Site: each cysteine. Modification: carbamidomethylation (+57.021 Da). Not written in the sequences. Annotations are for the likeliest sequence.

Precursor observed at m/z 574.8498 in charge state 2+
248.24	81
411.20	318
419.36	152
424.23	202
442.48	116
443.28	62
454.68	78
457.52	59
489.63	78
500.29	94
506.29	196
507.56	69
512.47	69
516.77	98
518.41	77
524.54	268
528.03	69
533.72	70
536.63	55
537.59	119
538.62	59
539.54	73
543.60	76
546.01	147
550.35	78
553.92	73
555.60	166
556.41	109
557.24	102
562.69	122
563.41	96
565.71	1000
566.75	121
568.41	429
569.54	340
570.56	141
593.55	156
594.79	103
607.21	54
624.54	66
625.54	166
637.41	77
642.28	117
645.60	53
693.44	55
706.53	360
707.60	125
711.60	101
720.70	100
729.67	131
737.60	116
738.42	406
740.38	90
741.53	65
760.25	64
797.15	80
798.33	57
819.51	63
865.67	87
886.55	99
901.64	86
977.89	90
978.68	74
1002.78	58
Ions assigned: 248.24 y2, 411.20 y3, 524.54 y4, 637.41 y5, 865.67 y7, 512.47 b5, 625.54 b6, 738.42 b7, 901.64 b8, 1002.78 b9, 506.29 y4-H2O, 565.71 prec-H2O++
Proposed peptide: GILDLLLYTK (0.95)
Precursor mass error: -0.2 ppm
Explained intensity: 33%
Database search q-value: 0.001

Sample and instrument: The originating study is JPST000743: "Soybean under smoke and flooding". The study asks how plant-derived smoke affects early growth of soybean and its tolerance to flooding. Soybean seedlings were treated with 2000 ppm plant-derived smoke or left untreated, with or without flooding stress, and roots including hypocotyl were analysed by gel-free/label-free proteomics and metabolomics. Sample details: organism: Glycine max. Proteins were proteolysed with trypsin. Recorded on LTQ Orbitrap. Low-resolution MS/MS; allow 0.5 m/z on fragment masses.